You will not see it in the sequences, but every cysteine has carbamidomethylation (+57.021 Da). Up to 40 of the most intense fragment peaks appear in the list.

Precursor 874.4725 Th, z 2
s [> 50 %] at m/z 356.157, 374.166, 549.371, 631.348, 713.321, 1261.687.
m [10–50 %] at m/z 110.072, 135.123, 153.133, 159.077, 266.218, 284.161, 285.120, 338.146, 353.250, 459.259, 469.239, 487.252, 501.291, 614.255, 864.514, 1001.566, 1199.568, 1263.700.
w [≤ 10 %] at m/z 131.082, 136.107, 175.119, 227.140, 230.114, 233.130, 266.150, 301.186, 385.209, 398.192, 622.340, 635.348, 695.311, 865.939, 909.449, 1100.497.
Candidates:
1) SAASGIPYHSEVPVSLK(+6.02), 99%
PTMs: a heavy SILAC label on K17
Monoisotopic mass: 1746.9248 Da
Mass error: +3.2 ppm
Matched intensity: 85%
Backbone bonds with an ion: 11 of 16
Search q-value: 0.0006
Source protein: Spectrin beta chain, non-erythrocytic 1 (Sptbn1, Q62261)
Protein positions: 2241-2257
Protein's organism: Mus musculus
Observed mass: 1746.930 Da
Order not shown by the fragments: S1-A2, S4-G5, P7-Y8, S10-E11, P13-V14
Labelled peaks:
ion	m/z
y1	153.133
y2	266.218
y3	353.250
y5	549.371
y8	864.514
y9	1001.566
y9(2+)	501.291
y11	1261.687
y11(2+)	631.348
b2	159.077
b3	230.114
b5	374.166
b6	487.252
b11	1100.497
b12	1199.568
y1-18	135.123
y1-17	136.107
y11-18(2+)	622.340
b5-18	356.157
b6-18	469.239
a2	131.082
a6	459.259
PVS-18 internal	266.150
PVS internal	284.161
PYHSE internal	614.255
PYHSEV internal	713.321
Imm-H	110.072

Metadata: The sample under study is from Mus musculus. Conditions of this sample: material: embryonic stem cells; silac mix: Tet1 FLAG IP (light) vs empty vector IP (heavy). The enzyme used for digestion was trypsin. Instrument: LTQ Orbitrap Velos (fragmentation by HCD).